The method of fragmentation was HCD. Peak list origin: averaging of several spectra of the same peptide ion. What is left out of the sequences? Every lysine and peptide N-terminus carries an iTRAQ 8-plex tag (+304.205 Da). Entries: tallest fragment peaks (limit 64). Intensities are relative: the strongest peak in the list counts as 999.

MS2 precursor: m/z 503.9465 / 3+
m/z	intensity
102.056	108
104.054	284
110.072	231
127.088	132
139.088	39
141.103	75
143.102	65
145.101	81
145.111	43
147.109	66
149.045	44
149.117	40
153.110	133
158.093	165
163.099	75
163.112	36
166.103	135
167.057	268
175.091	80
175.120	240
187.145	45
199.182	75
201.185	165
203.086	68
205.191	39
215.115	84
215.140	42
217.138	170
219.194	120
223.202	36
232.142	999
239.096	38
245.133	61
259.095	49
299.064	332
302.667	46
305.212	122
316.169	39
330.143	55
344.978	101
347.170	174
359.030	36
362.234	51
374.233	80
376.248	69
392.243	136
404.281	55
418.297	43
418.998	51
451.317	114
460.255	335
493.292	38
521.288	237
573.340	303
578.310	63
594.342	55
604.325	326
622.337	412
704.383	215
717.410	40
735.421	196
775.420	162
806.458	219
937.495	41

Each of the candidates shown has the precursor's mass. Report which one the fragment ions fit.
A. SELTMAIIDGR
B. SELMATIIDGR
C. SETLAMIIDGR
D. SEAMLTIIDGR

C: SETLAMIIDGR. Series b and y, matched ions: 10 for A, 8 for B, 13 for C and 8 for D.

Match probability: 99%
Ions assigned: 175.120 = y1+ | 232.142 = y2+ | 347.170 = y3+ | 460.255 = y4+ | 573.340 = y5+ | 704.383 = y6+ | 775.420 = y7+ | 392.243 = b1+ | 521.288 = b2+ | 622.337 = b3+ | 735.421 = b4+ | 806.458 = b5+ | 937.495 = b6+ | 158.093 = y1-NH3+ | 215.115 = y2-NH3+ | 330.143 = y3-NH3+ | 604.325 = b3-H2O+ | 717.410 = b4-H2O+ | 493.292 = a2+ | 594.342 = a3+ | 175.091 = int AM-CO | 187.145 = int TL-CO | 203.086 = int AM | 215.140 = int TL | 217.138 = int MI-CO | 245.133 = int MI | 316.169 = int LAM | 102.056 = imm E | 104.054 = imm M | 305.212 = whole tag